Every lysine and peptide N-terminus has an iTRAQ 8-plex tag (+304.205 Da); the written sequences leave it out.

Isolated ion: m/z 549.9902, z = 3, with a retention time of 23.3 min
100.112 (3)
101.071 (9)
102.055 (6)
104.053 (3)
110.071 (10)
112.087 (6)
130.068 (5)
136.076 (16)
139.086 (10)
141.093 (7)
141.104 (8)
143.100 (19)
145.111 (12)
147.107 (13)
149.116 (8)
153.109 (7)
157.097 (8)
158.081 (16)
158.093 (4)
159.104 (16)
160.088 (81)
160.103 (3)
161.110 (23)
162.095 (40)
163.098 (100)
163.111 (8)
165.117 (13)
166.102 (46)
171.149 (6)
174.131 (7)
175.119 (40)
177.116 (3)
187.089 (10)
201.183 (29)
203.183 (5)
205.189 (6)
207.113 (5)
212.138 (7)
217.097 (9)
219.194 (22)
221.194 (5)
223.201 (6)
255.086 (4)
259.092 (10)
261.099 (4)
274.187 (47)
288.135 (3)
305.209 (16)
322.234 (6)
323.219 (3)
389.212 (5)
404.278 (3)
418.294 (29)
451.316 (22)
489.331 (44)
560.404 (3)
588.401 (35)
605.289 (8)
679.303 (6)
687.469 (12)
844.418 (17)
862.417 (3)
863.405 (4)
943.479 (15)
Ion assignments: 175.119 y1, 274.187 y2, 389.212 y3, 605.289 y5, 862.417 y8, 418.294 b1, 489.331 b2, 588.401 b3, 687.469 b4, 158.093 y1-NH3, 844.418 y8-H2O, 943.479 y9-H2O, 560.404 a3, 112.087 immonium R-NH3, 305.209 whole tag
Match: IAVVVGTVTDDVR
Confidence: high
Calculated mass: 1646.9510 Da; Share of listed intensity explained: 30%; Backbone bonds with an ion: 9 of 12; Precursor neutral mass: 1646.949 Da; Residues whose order the peaks leave open: G6-V8, T9-D10

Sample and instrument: The sample was prepared from Acanthochromis polyacanthus. The study examines how elevated CO2 (short-term, long-term developmental and inter-generational exposure) affects the brain proteome of 5-week-old juvenile spiny damselfish whose parents were either behaviourally sensitive or tolerant to elevated CO2. Pools of three brains per treatment and parental phenotype were labelled with iTRAQ 8-plex, giving two experiments (two family lines) each mixing four CO2 treatments for two parental phenotypes. The proteins underwent trypsin digestion. The mass spectrometer used for acquisition was Q Exactive HF.